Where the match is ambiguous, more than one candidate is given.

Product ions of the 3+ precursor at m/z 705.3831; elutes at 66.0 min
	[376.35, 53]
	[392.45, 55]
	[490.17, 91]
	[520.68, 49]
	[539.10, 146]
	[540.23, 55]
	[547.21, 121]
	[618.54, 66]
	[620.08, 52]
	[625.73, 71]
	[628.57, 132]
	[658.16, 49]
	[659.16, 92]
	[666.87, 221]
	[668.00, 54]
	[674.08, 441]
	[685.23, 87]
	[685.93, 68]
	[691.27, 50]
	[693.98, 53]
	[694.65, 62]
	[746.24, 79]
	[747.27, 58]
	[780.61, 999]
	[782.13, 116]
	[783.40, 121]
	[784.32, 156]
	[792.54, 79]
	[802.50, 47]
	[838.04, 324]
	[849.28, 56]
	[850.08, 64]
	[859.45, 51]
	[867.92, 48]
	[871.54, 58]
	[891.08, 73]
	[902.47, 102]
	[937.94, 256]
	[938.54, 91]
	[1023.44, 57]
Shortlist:
1) (+229.16)-EMHGVPVIYLSQLNER - 0.99
Molecular formula: C91[13C]4H153N24[15N]O27S
Calculated mass: 2113.1193 Da
Intensity explained: 17%
Cleavages seen: 7 of 15
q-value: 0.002
Protein: UDP-N-acetylmuramoyl-L-alanyl-D-glutamate--2,6-diaminopimelate ligase (murE, Q8X9Z2)
Residues: 78-93
Protein's organism: Escherichia coli
Measured neutral mass: 2113.127 Da
Residues the ladder does not order: E1-M2, H3-V5, P6-I8, L13-R16
Annotated peaks: 628.57 b9²⁺, 547.21 b8²⁺, 783.40 b5, 659.16 y5, 490.17 b2, 685.23 b10²⁺, 746.24 y6, 792.54 b12²⁺, 859.45 y7

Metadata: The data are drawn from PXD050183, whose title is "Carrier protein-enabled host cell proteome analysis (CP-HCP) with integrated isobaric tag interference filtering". The specimen is from Escherichia coli. Experimental condition: strain: DH5-alpha; material: cell lysate digest; medium: LB broth. Protease used: trypsin. The mass spectrometer used was Orbitrap Fusion, with CID as the fragmentation method. Fragment m/z values are accurate only to about 0.5.